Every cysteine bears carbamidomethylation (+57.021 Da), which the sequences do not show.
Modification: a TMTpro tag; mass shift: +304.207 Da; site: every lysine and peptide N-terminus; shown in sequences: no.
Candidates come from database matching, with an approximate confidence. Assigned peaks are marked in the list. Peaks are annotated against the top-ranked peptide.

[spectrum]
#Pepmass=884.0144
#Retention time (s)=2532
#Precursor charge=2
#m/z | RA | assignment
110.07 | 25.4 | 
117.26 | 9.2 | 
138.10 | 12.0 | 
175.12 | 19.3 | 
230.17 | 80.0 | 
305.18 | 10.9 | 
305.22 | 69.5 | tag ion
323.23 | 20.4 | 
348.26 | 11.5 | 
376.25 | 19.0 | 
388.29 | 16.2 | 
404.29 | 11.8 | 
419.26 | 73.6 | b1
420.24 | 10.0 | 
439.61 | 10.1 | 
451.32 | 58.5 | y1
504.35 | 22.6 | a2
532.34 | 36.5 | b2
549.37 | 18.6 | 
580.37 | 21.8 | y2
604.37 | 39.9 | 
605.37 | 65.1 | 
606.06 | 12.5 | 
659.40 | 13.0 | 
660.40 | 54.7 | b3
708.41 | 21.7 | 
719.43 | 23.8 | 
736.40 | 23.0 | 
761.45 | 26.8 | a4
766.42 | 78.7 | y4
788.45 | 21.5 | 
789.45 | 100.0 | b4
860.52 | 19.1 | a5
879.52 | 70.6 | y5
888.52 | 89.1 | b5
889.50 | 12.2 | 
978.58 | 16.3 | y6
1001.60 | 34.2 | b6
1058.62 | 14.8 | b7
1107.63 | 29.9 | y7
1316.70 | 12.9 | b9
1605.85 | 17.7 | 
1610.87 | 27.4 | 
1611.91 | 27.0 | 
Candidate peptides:
- NLQEVLGEEK | confident, 99%
Elemental formula: C65[13C]14H133N15[15N]4O25
Matched intensity: 59%
Bonds covered: 9 of 9
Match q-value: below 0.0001
Source protein: Tyrosine--tRNA ligase, cytoplasmic (Yars1, Q91WQ3)
Location: 17-26

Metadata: Organism of origin: Mus musculus. Sample conditions: material: medial prefrontal cortex. Cleaved with trypsin. Note that the instrument was Orbitrap Fusion Lumos.